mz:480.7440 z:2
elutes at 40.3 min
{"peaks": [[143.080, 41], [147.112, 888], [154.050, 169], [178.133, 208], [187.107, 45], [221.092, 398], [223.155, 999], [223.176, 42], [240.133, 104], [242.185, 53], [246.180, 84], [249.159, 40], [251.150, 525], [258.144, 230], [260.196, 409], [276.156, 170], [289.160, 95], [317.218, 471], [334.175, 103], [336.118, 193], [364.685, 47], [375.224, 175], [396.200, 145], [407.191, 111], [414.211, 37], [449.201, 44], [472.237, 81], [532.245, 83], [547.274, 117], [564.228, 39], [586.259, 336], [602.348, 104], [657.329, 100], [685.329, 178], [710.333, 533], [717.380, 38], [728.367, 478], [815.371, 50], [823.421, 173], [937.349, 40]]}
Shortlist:
1. HIYGDVEK 99%
Mods: none
Chemical formula: C43H65N11O14
Theoretical neutral mass: 959.4712 Da
Cleavages seen: 6 of 7
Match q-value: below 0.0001
Protein match: Peptide ABC transporter substrate-binding protein (B9G79_16565, A0A1Z3NDN3)
Protein's organism: Bdellovibrio bacteriovorus
Order not fixed by the main ion series: G4-D5
Marked peaks: y1 147.112; y2 276.156; y3 375.224; y5 547.274; y6 710.333; y7 823.421; b2 251.150; b3 414.211; b5 586.259; b6 685.329; y2-H2O 258.144; b3-H2O 396.200; a2 223.155; p-NH3(2+) 472.237; int. YG 221.092; int. IYG 334.175; int. YGD 336.118; int. IYGD 449.201

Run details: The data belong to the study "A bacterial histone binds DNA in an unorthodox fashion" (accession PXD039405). Conditions of this sample: organism: Bdellovibrio bacteriovorus; material: cells; extract: whole cell extract; method: Q Exactive, HCD, 120 min gradient. The proteins underwent trypsin digestion. Fragmentation mode: HCD.